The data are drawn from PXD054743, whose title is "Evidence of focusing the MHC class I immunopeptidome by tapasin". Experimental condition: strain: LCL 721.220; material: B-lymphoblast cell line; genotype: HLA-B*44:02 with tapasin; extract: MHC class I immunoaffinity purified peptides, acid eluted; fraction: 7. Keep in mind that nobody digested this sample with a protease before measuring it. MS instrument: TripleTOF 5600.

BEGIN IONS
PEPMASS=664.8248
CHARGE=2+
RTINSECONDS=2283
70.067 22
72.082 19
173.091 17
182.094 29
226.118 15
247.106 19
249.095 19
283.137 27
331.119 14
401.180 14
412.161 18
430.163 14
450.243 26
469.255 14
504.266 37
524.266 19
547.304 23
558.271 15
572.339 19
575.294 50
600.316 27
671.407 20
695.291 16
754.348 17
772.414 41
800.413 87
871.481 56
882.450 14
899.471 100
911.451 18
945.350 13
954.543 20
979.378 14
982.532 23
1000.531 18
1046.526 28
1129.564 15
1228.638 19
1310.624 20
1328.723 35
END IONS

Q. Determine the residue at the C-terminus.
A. Tyrosine, Y.

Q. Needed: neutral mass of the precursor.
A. First m/z − 1.00728, then × 2: 1327.635 Da.

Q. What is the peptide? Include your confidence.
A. AEFRAPQVM[+15.9949]TY (firm, 99%)

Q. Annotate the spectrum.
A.
y3	430.163
y6	754.348
b4	504.266
b5	575.294
b7	800.413
b8	899.471
b8++	450.243
b9	1046.526
y3-H2O	412.161
b5-NH3	558.271
b8-NH3	882.450
b10-H2O	1129.564
a2	173.091
a5	547.304
a7	772.414
a8	871.481
int. PQ	226.118
P immonium	70.067
V immonium	72.082